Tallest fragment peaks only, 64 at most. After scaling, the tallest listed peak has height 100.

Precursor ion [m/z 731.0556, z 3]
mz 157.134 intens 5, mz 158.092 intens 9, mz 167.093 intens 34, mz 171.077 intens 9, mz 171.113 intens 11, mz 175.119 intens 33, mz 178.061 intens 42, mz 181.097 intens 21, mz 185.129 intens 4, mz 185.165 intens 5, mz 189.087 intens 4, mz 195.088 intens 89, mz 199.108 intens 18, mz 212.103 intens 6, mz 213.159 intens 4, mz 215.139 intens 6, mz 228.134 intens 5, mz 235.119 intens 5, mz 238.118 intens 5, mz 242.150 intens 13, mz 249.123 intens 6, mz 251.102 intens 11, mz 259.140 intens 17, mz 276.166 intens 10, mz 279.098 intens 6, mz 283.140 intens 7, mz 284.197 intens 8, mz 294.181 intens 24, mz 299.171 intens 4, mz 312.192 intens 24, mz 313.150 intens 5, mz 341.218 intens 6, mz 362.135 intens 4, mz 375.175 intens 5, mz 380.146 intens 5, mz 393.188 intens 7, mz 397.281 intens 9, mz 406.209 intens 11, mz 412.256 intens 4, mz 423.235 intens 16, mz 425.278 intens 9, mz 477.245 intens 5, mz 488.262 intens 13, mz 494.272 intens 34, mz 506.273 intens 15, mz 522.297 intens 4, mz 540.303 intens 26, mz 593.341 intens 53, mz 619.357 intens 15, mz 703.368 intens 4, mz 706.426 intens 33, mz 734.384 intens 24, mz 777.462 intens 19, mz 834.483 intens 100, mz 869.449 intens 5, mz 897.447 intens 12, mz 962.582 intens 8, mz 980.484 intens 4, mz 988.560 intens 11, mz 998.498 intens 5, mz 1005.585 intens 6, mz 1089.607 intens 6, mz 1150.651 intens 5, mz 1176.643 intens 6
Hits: {"GHPTLIDYTSTK(carb)GAIVAFTR": "probable, 90%"}
Mods: carbamylation on K12 | Theoretical neutral mass: 2190.1433 Da | Error: +0.8 ppm | Intensity explained: 89% | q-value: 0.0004
Assigned peaks: y_8 = 834.483, b_2 = 195.088, y_5 = 593.341, y_4 = 494.272, a_2 = 167.093, y_1 = 175.119, y_6 = 706.426, internal PTLID = 540.303, b_7 = 734.384, internal PTL = 312.192, internal PTL-H2O = 294.181, internal PT-H2O = 181.097, y_7 = 777.462, internal PT = 199.108, y_2-NH3 = 259.140, y_3 = 423.235, b_5 = 506.273, b_6 = 619.357, internal GAI = 242.150, b_5-H2O = 488.262, b_8 = 897.447, y_3-NH3 = 406.209, y_9-NH3 = 988.560, internal VA = 171.113, internal DY-CO = 251.102, y_2 = 276.166, y_1-NH3 = 158.092, internal PTLI = 425.278, internal TS-H2O = 171.077, internal AIV = 284.197, b_4 = 393.188, y_11-NH3 = 1176.643, internal GAIV = 341.218, y_9 = 1005.585, internal FT = 249.123, internal TL = 215.139, internal DY = 279.098, y_10-NH3 = 1089.607, y_4-NH3 = 477.245, internal IV-CO = 185.165, b_4-H2O = 375.175, internal DYT = 380.146, internal HP = 235.119, a_8 = 869.449, internal AI-CO = 157.134, b_9 = 998.498, b_9-H2O = 980.484, internal AI = 185.129, internal DYT-H2O = 362.135, internal IV = 213.159, internal TS = 189.087, internal PTLIDY = 703.368

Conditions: Peptides were produced with trypsin as the protease. Peptide fragmentation: HCD.